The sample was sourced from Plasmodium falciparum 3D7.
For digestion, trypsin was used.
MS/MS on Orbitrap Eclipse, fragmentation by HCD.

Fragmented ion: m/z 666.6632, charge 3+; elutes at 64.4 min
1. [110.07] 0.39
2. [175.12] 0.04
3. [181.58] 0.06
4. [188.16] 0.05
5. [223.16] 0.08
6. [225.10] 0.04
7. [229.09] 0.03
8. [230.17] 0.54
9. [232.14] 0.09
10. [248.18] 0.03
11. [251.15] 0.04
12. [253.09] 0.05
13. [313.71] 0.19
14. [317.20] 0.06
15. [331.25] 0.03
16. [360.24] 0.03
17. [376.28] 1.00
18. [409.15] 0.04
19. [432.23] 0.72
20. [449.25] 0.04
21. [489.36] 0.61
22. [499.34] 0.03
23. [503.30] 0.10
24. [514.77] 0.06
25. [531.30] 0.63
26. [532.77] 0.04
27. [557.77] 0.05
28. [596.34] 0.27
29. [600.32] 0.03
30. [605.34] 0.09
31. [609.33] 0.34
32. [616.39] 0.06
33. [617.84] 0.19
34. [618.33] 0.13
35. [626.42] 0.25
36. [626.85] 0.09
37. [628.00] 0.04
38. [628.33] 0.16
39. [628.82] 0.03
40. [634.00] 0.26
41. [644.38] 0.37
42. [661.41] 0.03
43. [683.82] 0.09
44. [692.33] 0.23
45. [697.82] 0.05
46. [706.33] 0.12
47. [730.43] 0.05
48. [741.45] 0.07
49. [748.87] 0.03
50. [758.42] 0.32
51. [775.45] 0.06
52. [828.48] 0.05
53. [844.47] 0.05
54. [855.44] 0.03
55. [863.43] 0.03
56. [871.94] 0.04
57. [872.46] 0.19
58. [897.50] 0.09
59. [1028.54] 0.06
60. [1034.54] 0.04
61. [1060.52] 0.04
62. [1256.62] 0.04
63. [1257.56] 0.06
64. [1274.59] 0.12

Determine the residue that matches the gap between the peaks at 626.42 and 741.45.
The match is aspartate (D): gap 115.03, residue mass 115.03.

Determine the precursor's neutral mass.
1996.968 Da, the result of (m/z minus 1.00728) times 3.

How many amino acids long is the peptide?
It has 13 residues.

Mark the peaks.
{"376.28": "y_1 +K[TMT6plex]", "489.36": "y_2 +I", "626.42": "y_3 +H", "313.71": "y_3++", "741.45": "y_4 +D", "828.48": "y_5 +S", "317.20": "b_1 +[TMT6plex]-S", "432.23": "b_2 +D", "531.30": "b_3 +V", "644.38": "b_4 +I", "758.42": "b_5 +N", "872.46": "b_6 +N", "897.50": "y_6-H3PO4", "449.25": "y_6-H3PO4++", "1028.54": "y_7-H3PO4", "514.77": "y_7-H3PO4++", "1256.62": "y_9-H3PO4", "628.82": "y_9-H3PO4++", "855.44": "b_6-NH3", "1274.59": "b_10-H3PO4", "706.33": "b_11-H3PO4++", "503.30": "a_3", "616.39": "a_4", "730.43": "a_5", "844.47": "a_6", "634.00": "p-H3PO4+++", "223.16": "int. HI-CO", "225.10": "int. DH-CO", "229.09": "int. NN", "251.15": "int. HI", "253.09": "int. DH", "110.07": "imm H", "230.17": "whole tag"}

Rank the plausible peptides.
[TMT6plex]-SDVINNMS[Phospho]SDHIK[TMT6plex]
Match confidence: 98%

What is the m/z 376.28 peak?
The peak at m/z 376.28 is the ion y_1, which here means the last residue (K), charge 1+.

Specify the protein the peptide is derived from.
Uncharacterized protein (PF3D7_0410900, Q9U0H9), residues 620 to 632.

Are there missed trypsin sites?
There are none.

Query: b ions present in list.
b1, b2, b3, b4, b5 and b6.